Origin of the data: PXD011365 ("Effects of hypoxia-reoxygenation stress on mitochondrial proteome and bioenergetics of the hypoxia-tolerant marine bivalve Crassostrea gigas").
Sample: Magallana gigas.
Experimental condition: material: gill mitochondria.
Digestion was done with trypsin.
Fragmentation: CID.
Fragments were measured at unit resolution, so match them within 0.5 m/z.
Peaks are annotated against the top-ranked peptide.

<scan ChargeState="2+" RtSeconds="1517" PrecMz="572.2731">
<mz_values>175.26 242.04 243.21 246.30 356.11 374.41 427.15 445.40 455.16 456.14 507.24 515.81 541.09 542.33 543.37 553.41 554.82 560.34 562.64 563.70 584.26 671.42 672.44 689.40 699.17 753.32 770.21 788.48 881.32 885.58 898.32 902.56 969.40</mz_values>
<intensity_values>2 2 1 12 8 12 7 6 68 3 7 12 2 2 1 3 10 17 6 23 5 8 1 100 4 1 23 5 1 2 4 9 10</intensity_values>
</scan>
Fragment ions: y1 +R = 175.26; y2 +A = 246.30; y3 +Q = 374.41; y4 +A = 445.40; y5 +D = 560.34; y6 +E = 689.40; y7 +V = 788.48; y8 +N = 902.56; y9^2 +Q = 515.81; b2 +[Acetyl]-AQ = 242.04; b3 +N = 356.11; b4 +V = 455.16; b5 +E = 584.26; b6 +D = 699.17; b7 +A = 770.21; b8 +Q = 898.32; b9 +A = 969.40; y5-H2O = 542.33; b7-NH3 = 753.32; y6-H2O or a6 = 671.42; b4+i = 456.14
Sequence: [Acetyl]-AQNVEDAQAR (99%)
Modifications: acetylation on the N-terminus
Elemental formula: C45H74N16O19
Calculated mass: 1142.5316 Da
Mass error: +0.0 ppm
Intensity explained: 83%
Bonds covered: 9 of 9
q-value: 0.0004
Observed mass: 1142.532 Da
Stretches of unproven order: none